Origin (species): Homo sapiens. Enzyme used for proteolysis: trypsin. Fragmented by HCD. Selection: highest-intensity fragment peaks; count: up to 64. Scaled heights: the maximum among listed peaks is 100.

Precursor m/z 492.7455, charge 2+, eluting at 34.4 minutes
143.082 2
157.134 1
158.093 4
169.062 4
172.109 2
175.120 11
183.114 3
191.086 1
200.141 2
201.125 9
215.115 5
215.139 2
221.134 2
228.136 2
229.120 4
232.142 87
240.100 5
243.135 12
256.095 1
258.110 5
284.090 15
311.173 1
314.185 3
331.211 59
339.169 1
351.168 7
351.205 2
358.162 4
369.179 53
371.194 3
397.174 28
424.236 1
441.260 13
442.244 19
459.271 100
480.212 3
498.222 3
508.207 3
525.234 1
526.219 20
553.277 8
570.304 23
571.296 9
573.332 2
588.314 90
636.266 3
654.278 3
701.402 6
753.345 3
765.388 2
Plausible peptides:
1. (pyro)-QGDLEQVGR - very strong, 99%
PTMs: cyclisation to pyroglutamate on the N-terminus | Elemental formula: C40H65N13O16 | Theoretical neutral mass: 983.4672 Da | Intensity explained: 93% | Organism: Homo sapiens | Precursor neutral mass: 983.476 Da
Fragment annotation: 459.271 y4; 588.314 y5; 232.142 y2; 331.211 y3; 369.179 a4; 397.174 b4; 570.304 y5-H2O; 526.219 b5; 442.244 y4-NH3; 284.090 b3; 441.260 y4-H2O; 243.135 int LE; 175.120 y1; 201.125 int DL-CO; 701.402 y6; 240.100 int EQ-H2O; 215.115 y2-NH3; 258.110 int EQ; 358.162 int DLE; 169.062 b2; 229.120 int DL; 158.093 y1-NH3; 654.278 b6; 371.194 int LEQ; 636.266 b6-H2O; 498.222 a5; 753.345 b7; 314.185 y3-NH3; 508.207 b5-H2O; 200.141 int QV-CO; 228.136 int QV; 215.139 int LE-CO; 351.205 y6++; 256.095 a3